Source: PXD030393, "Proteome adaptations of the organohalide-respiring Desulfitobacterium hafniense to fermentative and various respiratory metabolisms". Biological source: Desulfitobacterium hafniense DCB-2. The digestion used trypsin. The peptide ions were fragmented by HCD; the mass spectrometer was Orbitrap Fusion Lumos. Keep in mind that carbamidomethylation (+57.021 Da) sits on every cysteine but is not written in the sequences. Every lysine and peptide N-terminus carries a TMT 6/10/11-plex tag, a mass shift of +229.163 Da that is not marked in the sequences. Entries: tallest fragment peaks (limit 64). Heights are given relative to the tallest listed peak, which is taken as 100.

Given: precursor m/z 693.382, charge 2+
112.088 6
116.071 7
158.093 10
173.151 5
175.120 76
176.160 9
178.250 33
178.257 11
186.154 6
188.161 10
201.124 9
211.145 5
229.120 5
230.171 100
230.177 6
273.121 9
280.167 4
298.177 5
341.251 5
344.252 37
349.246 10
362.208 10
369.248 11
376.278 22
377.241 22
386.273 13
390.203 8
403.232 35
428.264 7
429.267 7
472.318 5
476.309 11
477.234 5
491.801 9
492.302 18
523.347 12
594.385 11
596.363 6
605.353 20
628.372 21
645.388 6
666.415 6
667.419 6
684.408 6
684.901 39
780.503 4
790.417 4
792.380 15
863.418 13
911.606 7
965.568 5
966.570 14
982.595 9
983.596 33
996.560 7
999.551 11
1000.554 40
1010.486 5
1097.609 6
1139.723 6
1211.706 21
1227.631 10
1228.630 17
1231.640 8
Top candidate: CSTDVAFK
Probability correct: 50%
Precursor neutral mass: 1384.749 Da
Assigned peaks:
230.171,cleaved tag
362.208,a1
376.278,y1
390.203,b1
477.234,b2
523.347,y2
594.385,y3
792.380,b5
863.418,b6
996.560,y7
1010.486,b7